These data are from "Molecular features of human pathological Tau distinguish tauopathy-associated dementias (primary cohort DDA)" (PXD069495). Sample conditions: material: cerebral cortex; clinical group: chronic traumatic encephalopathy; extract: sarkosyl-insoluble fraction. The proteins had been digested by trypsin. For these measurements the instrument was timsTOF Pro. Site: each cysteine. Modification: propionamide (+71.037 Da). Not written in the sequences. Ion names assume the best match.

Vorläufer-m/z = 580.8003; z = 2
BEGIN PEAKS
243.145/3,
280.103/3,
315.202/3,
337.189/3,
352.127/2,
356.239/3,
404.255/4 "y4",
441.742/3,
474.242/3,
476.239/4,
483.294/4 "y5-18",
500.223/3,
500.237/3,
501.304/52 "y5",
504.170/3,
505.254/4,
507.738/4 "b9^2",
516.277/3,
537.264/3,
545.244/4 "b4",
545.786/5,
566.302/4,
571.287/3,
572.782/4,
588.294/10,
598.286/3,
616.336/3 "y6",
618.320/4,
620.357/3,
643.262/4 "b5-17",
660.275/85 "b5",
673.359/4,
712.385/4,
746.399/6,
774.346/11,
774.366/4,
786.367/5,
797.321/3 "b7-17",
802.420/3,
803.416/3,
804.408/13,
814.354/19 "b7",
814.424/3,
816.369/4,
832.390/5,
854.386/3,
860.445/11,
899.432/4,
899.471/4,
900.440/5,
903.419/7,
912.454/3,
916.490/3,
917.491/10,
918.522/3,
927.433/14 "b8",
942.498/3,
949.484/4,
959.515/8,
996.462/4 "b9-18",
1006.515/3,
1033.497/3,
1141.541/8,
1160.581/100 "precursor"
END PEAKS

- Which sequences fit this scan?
  RQEMDPGLSK, 90%

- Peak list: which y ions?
  y4, y5 and y6.